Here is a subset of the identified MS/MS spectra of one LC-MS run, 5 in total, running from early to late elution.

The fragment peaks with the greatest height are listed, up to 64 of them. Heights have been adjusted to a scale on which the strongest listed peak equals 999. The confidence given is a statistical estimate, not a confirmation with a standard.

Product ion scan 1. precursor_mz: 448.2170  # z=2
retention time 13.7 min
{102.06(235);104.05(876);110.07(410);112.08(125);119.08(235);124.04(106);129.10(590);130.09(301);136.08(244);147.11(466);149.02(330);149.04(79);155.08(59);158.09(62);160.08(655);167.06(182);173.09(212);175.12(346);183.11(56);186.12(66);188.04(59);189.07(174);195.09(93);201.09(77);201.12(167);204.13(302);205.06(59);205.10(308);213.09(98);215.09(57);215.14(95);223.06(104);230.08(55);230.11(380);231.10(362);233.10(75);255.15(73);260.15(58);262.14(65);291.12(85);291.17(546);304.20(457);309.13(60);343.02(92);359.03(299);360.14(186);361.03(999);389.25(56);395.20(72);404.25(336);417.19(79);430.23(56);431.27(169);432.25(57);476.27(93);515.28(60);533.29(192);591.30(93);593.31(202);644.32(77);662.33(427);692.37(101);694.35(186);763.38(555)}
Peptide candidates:
* MTEELSGK at M+1 | 0.99
Neutral mass: 894.419 Da (M+1 peak)
Annotation:
147.11	y1
204.13	y2
291.17	y3
404.25	y4
533.29	y5
662.33	y6
763.38	y7
233.10	b2
129.10	y1-H2O
130.09	y1-NH3
186.12	y2-H2O
515.28	y5-H2O
644.32	y6-H2O
215.09	b2-H2O
205.10	a2
360.14	int TEE
102.06	E immonium
104.05	M immonium

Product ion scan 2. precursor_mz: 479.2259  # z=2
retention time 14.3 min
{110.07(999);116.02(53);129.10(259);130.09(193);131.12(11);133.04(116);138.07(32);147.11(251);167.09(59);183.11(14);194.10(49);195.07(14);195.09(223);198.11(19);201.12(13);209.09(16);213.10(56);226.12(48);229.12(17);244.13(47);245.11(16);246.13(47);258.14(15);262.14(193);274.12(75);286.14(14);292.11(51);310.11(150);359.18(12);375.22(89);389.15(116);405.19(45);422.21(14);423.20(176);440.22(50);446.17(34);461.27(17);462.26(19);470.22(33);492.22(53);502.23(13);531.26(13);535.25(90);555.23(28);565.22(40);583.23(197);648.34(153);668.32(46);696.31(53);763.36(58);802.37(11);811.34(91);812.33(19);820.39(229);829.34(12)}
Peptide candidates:
* HGN[+0.9840]LC[+57.0215]LDK | 0.99
Neutral mass: 956.437 Da
Annotation:
147.11	y1
262.14	y2
375.22	y3
535.25	y4
648.34	y5
763.36	y6
820.39	y7
195.09	b2
310.11	b3
423.20	b4
583.23	b5
696.31	b6
811.34	b7
129.10	y1-H2O
130.09	y1-NH3
244.13	y2-H2O
245.11	y2-NH3
802.37	y7-H2O
292.11	b3-H2O
405.19	b4-H2O
565.22	b5-H2O
167.09	a2
555.23	a5
668.32	a6
470.22	precursor-H2O^2+
201.12	int N[+0.9840]L-CO
229.12	int N[+0.9840]L
246.13	int LC[+57.0215]-CO
274.12	int LC[+57.0215]
286.14	int GN[+0.9840]L
389.15	int N[+0.9840]LC[+57.0215]
446.17	int GN[+0.9840]LC[+57.0215]
502.23	int N[+0.9840]LC[+57.0215]L
110.07	H immonium
133.04	C(cam) immonium

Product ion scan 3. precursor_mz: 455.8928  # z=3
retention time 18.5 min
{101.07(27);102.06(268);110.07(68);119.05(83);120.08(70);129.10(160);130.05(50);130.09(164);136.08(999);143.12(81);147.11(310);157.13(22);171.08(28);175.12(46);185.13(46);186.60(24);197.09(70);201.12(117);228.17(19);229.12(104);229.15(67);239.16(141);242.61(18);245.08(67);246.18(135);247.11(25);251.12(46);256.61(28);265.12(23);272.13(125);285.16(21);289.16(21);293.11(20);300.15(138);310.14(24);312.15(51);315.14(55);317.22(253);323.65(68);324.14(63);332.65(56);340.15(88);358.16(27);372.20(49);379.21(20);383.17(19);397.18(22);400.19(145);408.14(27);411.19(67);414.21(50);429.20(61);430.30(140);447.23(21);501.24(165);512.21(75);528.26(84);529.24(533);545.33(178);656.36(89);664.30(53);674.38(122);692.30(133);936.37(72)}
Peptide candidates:
* N[+0.9840]RQEYEDIAVK | 0.95
Neutral mass: 1364.657 Da
Annotation:
147.11	y1
246.18	y2
317.22	y3
430.30	y4
545.33	y5
674.38	y6
272.13	b2
400.19	b3
529.24	b4
265.12	b4^2+
692.30	b5
936.37	b7
129.10	y1-H2O
130.09	y1-NH3
228.17	y2-H2O
229.15	y2-NH3
656.36	y6-H2O
383.17	b3-NH3
512.21	b4-NH3
256.61	b4-NH3^2+
372.20	a3
501.24	a4
664.30	a5
157.13	int IA-CO
185.13	int IA
201.12	int DI-CO
229.12	int DI
245.08	int ED
285.16	int RQ
293.11	int EY
300.15	int DIA
340.15	int EDI-H2O
358.16	int EDI
408.14	int YED
414.21	int RQE
429.20	int EDIA
101.07	Q immonium
102.06	E immonium
136.08	Y immonium

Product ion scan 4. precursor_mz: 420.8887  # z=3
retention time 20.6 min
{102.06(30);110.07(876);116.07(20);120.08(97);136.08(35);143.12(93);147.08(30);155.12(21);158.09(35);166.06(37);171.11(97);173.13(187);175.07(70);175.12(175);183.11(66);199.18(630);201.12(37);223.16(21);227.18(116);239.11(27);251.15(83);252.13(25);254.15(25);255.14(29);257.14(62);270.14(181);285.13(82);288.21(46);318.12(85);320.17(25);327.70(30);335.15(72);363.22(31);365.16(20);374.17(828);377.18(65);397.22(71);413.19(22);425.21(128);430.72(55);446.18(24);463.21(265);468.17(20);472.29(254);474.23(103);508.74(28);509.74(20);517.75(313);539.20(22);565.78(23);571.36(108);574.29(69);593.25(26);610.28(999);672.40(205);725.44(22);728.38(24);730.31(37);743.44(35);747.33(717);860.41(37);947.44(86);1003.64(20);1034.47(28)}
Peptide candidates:
* LLSSIHFQC[+57.0215]R | 0.99
Neutral mass: 1259.644 Da
Annotation:
175.12	y1
335.15	y2
463.21	y3
610.28	y4
747.33	y5
374.17	y5^2+
430.72	y6^2+
947.44	y7
474.23	y7^2+
1034.47	y8
517.75	y8^2+
574.29	y9^2+
227.18	b2
158.09	y1-NH3
318.12	y2-NH3
446.18	y3-NH3
593.25	y4-NH3
730.31	y5-NH3
508.74	y8-H2O^2+
199.18	a2
147.08	int SS-CO
173.13	int LS-CO
175.07	int SS
183.11	int LS-H2O
201.12	int LS
223.16	int IH-CO
251.15	int IH
257.14	int HF-CO
285.13	int HF
413.19	int HFQ
425.21	int SSIH
110.07	H immonium
120.08	F immonium

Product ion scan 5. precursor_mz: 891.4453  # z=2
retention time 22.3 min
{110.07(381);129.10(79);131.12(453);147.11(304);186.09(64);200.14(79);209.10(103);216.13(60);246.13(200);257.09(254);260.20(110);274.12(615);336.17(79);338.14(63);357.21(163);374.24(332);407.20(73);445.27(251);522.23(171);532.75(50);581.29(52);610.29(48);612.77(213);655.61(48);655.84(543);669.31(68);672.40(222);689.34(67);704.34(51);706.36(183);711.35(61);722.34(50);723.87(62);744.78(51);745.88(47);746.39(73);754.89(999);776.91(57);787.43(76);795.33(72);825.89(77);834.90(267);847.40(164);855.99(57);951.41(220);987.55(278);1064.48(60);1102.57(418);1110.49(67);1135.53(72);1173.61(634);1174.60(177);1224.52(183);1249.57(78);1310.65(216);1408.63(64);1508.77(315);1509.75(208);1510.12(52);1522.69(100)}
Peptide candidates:
* LC[+57.0215]PTHADSLN[+0.9840]NLANIK | 0.95
Neutral mass: 1780.876 Da
Annotation:
147.11	y1
260.20	y2
374.24	y3
445.27	y4
672.40	y6
787.43	y7
987.55	y9
1102.57	y10
1173.61	y11
1310.65	y12
655.84	y12^2+
706.36	y13^2+
1508.77	y14
754.89	y14^2+
834.90	y15^2+
274.12	b2
795.33	b7
1110.49	b10
1224.52	b11
612.77	b11^2+
669.31	b12^2+
1408.63	b13
1522.69	b14
129.10	y1-H2O
357.21	y3-NH3
745.88	y14-H2O^2+
746.39	y14-NH3^2+
825.89	y15-H2O^2+
246.13	a2
186.09	int AN
209.10	int HA
336.17	int PTH
407.20	int PTHA
522.23	int PTHAD
110.07	H immonium

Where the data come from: Enzyme used for proteolysis: trypsin. MS used: Q Exactive.